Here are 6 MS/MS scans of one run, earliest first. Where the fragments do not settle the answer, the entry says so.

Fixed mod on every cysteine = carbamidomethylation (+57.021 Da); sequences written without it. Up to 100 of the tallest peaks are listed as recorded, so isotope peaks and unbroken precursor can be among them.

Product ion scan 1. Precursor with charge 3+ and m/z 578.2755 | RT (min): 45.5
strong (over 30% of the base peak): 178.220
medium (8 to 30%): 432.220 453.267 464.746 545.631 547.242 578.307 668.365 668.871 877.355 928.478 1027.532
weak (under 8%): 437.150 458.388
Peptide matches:
1) N(+0.98)GK(+114.04)TIQVDNTDAEGR (prob. 0.55)
2) another sequence or form (prob. 0.45)
Annotated peaks:
  432.220 y4
  547.242 y5 +D
  877.355 y8 +DNT

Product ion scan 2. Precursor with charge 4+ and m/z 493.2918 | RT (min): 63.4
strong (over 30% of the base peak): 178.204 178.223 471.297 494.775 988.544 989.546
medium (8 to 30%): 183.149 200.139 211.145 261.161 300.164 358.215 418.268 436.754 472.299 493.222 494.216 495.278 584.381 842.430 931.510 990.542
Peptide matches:
1) IPLFLVGK(+114.04)PGSSK(+114.04)SLAK (prob. 0.40)
2) another sequence or form (prob. 0.60)
Annotated peaks:
  418.268 y4
  988.544 y9
  211.145 b2 +IP
  471.297 b4 +LF
  584.381 b5 +L
  200.139 y2-H2O
  183.149 a2
  261.161 int. LF
  358.215 int. PLF
  472.299 b4 isotope
  989.546 y9 isotope
  990.542 y9 2nd isotope

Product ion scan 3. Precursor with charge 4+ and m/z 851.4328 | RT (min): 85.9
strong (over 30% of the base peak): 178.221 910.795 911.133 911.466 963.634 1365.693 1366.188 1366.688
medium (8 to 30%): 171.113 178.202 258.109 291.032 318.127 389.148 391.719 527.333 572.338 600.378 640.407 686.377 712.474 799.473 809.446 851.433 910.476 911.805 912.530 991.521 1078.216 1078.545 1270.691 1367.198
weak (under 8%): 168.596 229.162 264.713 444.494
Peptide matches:
1) AVMEQIPEIQKDSLDQFDCK(+114.04)LLNPSLQK isolated at M+1 (prob. 0.35)
2) AVMEQIPEIQK(+114.04)DSLDQFDCKLLNPSLQK isolated at M+1 (prob. 0.20)
3) another sequence or form (prob. 0.45)
These differ only in where the modification sits.
Annotated peaks (best match):
  572.338 y5
  686.377 y6 +N
  799.473 y7 +L
  1365.693 y22++
  910.795 y22+++
  171.113 b2 +AV
  391.719 y7-NH3++
  389.148 int. MEQ
  911.133 y22+++ isotope
  911.466 y22+++ 2nd isotope
  911.805 y22+++ 3rd isotope
  1366.188 y22++ isotope
  1366.688 y22++ 2nd isotope
  1367.198 y22++ 3rd isotope

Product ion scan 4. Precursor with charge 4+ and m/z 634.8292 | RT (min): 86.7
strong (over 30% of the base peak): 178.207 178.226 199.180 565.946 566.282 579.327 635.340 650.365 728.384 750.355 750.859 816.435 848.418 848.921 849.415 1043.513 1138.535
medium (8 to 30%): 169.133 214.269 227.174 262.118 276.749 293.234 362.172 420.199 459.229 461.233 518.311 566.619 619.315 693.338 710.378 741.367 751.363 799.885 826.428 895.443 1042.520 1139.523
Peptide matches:
1) N(+0.98)GVK(+114.04)ITLPVDFVTADKFDENAK (prob. 0.85)
2) another sequence or form (prob. 0.15)
Mods: deamidation on N1 and a diglycine remnant of ubiquitin on K4
Annotated peaks:
  461.233 y4
  362.172 y6++ +FD
  1138.535 y10
  619.315 y11++ +V
  750.355 y13++ +DF
  799.885 y14++ +V
  848.418 y15++ +P
  565.946 y15+++
  728.384 b6
  710.378 b6-H2O
  566.282 y15+++ isotope
  566.619 y15+++ 2nd isotope
  750.859 y13++ isotope
  751.363 y13++ 2nd isotope
  848.921 y15++ isotope
  849.415 y15++ 2nd isotope

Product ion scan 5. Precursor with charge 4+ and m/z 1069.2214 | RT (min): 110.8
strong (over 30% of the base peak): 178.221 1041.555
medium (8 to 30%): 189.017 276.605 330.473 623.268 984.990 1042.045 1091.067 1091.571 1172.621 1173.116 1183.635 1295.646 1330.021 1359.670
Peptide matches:
1) DCDPTTGETDDEGYEDEYVLEDLEVTVADHIQK(+114.04)VMK isolated at M+1 (prob. 0.55)
2) DCDPTTGETDDEGYEDEYVLEDLEVTVADHIQKVMK(+114.04) isolated at M+1 (prob. 0.05)
3) another sequence or form (prob. 0.40)
These differ only in where the modification sits.
Annotated peaks (best match):
  1183.635 y9
  1041.555 y17++
  1172.621 y19++ +YV
  1173.116 y19++ isotope

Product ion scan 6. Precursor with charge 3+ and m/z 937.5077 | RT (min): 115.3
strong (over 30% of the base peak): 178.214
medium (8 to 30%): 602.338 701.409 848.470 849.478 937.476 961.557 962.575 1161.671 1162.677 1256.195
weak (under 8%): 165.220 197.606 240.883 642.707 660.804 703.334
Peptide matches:
1) DNAPPEK(+114.04)EVIESLLSLLFVQK(+114.04)GR (prob. 0.35)
2) another sequence or form (prob. 0.65)
Annotated peaks:
  602.338 y4
  701.409 y5 +V
  848.470 y6 +F
  961.557 y7 +L
  1161.671 y9 +SL
  703.334 b12-H2O++
  849.478 y6 isotope
  1162.677 y9 isotope

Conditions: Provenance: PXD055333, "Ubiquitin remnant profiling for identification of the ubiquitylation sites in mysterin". The sample comes from Homo sapiens. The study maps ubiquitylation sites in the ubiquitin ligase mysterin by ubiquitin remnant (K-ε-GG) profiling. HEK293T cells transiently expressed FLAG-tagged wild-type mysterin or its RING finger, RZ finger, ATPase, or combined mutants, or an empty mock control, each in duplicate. The sample: strain: HEK293T; material: cells; genotype: mysterin RING finger and RZ finger mutant (H4014N/H4509A) overexpression; extract: K-ε-GG ubiquitin remnant peptide enrichment. Digestion of the proteins employed trypsin. Instrument and fragmentation method: Orbitrap Fusion Lumos, HCD.